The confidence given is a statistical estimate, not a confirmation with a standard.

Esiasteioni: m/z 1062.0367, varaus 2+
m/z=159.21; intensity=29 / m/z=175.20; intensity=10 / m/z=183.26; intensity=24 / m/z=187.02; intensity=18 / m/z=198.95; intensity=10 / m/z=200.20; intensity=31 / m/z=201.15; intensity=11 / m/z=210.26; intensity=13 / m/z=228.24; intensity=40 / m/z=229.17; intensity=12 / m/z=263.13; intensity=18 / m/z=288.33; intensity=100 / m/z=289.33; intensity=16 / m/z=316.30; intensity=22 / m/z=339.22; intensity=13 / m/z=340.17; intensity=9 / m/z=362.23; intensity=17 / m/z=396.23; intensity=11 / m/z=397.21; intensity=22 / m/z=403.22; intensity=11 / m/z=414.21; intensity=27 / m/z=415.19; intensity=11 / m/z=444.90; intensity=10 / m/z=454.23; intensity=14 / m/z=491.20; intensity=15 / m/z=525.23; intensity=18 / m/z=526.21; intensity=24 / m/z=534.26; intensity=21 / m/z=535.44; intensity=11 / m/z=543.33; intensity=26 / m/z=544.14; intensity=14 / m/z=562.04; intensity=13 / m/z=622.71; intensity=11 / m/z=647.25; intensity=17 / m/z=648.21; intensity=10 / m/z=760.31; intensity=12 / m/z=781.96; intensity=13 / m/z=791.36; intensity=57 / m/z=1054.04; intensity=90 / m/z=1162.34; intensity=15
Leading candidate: QVWEPLQDTEHLIMDLR
Reliability: confident, 99%
Lower-ranked matches: none found
Molecular formula: C94H147N25O29S
Error: +3.4 ppm
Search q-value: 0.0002
Protein: Retinol-binding protein 3 (Rbp3, P49194)
Taxon: Mus musculus
Observed mass: 2122.059 Da
Residues whose order the peaks leave open: Q1-V2, P5-H11
Marked peaks: y_2 = 288.33, y_13++ = 791.36, b_2 = 228.24, a_2 = 200.20, immonium W = 159.21, b_3 = 414.21, b_4 = 543.33, b_4-NH3 = 526.21, b_3-NH3 = 397.21, y_4 = 534.26, b_4-H2O = 525.23, y_5 = 647.25, b_2-H2O = 210.26, y_6 = 760.31, b_3-H2O = 396.23, y_3 = 403.22, y_1 = 175.20

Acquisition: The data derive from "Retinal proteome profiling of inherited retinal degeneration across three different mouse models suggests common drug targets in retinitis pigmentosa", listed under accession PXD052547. Sample origin: Mus musculus. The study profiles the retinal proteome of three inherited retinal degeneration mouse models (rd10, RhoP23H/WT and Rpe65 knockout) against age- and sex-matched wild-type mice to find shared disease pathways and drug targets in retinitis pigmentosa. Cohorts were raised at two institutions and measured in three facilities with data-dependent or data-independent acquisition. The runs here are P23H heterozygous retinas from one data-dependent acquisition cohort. The sample: material: retina; genotype: RhoP23H/WT heterozygous; health: retinitis pigmentosa model (autosomal dominant). Digestion of the proteins employed trypsin. MS/MS on Orbitrap Fusion Lumos, fragmentation by HCD. Low-resolution MS/MS; allow 0.5 m/z on fragment masses.